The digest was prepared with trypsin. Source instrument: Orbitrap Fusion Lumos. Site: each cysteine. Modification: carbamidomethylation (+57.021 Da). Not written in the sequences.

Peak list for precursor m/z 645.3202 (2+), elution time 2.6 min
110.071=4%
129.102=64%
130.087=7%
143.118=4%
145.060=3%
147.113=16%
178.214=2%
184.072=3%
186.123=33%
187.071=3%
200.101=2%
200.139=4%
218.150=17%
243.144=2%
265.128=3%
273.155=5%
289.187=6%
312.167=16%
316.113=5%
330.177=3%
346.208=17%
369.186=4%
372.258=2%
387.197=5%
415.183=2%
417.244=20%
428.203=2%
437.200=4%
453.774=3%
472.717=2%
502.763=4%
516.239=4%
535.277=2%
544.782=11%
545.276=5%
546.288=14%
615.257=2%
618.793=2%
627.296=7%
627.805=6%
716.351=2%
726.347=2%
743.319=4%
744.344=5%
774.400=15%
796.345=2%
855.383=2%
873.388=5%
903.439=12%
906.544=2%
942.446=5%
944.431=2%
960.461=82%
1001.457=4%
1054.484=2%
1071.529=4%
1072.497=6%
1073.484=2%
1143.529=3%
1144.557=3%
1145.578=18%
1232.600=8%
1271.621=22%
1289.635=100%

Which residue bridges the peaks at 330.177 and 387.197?
The match is glycine (G): gap 57.020, residue mass 57.021.

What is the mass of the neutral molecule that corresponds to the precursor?
Result 1288.626 Da; calc: (m/z − 1.00728) × 2.

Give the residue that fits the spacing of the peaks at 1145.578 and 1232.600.
For a gap of 87.022, the match is serine (S), with residue mass 87.032.

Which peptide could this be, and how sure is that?
GSGKGEEVEAGAAK, probability 99%

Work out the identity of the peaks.
1289.635: precursor
960.461: y10
129.102: y1-H2O
186.123: int. GK
417.244: y5
1145.578: y12
218.150: y2
346.208: y4
147.113: y1
312.167: b4-H2O
774.400: y8
546.288: y6
903.439: y9
544.782: y11++
1232.600: y13
130.087: y1-NH3
289.187: y3
1072.497: b12
942.446: y10-H2O
744.344: b8
387.197: b5
316.113: int. GEE
873.388: b9
273.155: int. SGK
369.186: b5-H2O
516.239: b6
1001.457: b11
1071.529: y11-NH3
437.200: b9++
200.139: y2-H2O
187.071: int. GE
1143.529: b13
330.177: b4
184.072: b3-H2O
145.060: b2
855.383: b9-H2O
472.717: b10++
1054.484: b12-H2O
726.347: b8-H2O
243.144: int. GKG
200.101: int. AGA
415.183: int. GEEV
944.431: b10

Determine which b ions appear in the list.
b2, b4, b5, b6, b8, b9, b10, b11, b12 and b13.